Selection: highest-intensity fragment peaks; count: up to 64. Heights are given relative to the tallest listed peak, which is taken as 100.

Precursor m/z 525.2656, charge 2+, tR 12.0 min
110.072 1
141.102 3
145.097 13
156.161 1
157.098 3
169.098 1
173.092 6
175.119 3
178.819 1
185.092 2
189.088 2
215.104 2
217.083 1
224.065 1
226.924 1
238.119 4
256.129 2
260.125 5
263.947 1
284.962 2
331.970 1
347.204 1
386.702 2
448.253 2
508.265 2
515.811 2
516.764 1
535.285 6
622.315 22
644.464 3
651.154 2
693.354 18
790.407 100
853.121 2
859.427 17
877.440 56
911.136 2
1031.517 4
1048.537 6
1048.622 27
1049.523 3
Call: TASPASSTTAR - high
Chemical formula: C41H72N14O18
Share of listed intensity explained: 81%
Bonds covered: 8 of 10
Protein match: PDZ and LIM domain protein 1 (PDLIM1, O00151)
Location: 128-138
Organism: Homo sapiens
Neutral mass: 1048.517 Da
Peaks accounted for: int. PA-CO at 141.102, a2 at 145.097, int. SP-CO at 157.098, int. PA at 169.098, b2 at 173.092, y1 at 175.119, int. SP at 185.092, int. ST at 189.088, int. ASP-H2O at 238.119, int. ASP at 256.129, b3 at 260.125, y3 at 347.204, y8-H2O++ at 386.702, y4 at 448.253, y5 at 535.285, y6 at 622.315, y7 at 693.354, y8 at 790.407, y9-H2O at 859.427, y9 at 877.440, p at 1049.523

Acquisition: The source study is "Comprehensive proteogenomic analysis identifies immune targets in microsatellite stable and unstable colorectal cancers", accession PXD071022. The analysed material came from Homo sapiens. The sample: material: primary tumor tissue (colon); clinical group: colorectal adenocarcinoma; extract: HLA class I peptides (W6/32 immunoprecipitation). Sample preparation did not include digestion with a protease. MS used: Orbitrap Ascend.